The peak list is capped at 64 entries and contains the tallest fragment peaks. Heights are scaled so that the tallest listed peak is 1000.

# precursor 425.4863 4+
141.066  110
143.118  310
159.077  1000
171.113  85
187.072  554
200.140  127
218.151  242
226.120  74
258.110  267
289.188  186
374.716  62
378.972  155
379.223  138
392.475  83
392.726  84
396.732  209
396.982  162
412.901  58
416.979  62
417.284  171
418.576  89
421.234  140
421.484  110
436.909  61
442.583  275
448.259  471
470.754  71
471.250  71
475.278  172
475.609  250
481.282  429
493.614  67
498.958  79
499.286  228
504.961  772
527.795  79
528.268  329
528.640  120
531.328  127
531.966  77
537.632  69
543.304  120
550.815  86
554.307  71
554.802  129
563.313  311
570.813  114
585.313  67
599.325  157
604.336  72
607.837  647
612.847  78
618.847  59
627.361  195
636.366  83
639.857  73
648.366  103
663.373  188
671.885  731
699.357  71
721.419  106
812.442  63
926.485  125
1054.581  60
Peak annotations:
  159.077 a2
  504.961 y14+++
  671.885 y12++
  607.837 y11++
  187.072 b2
  448.259 y12+++
  481.282 y13+++
  528.268 b10++
  143.118 internal AV-CO
  258.110 b3
  218.151 y2
  396.732 y15++++
  663.373 y12-NH3++
  289.188 y3
  417.284 y4
  396.982 y15++++ isotope
  378.972 y14++++
  421.234 p-NH3++++
  379.223 y14++++ isotope
  531.328 y5
  200.140 y2-H2O
  528.640 y15+++
  421.484 p-NH3++++ isotope
  721.419 y13++
  550.815 y10++
  171.113 internal AV
  471.250 b9++
Sequences that fit: {"DAAVKNARDNLNKAKA": "high, 99%"}
Modifications: none; Chemical formula: C70H123N25O24; Precursor mass error: -0.7 ppm; Explained intensity: 66%; Backbone bonds with an ion: 12 of 15; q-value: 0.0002; From protein: Uncharacterized protein (LOC112272658, A0A2K1IX92); Residues: 154-169; Species: Physcomitrium patens; Observed mass: 1697.916 Da; Order not fixed by the main ion series: A7-D9, K15-A16

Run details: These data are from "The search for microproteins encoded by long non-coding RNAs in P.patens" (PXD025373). Source organism: Physcomitrium patens. Sample conditions: material: gametophore; extract: endogenous peptides. Keep in mind that nobody digested this sample with a protease before measuring it. MS2 spectra: HCD, acquired on Q Exactive HF.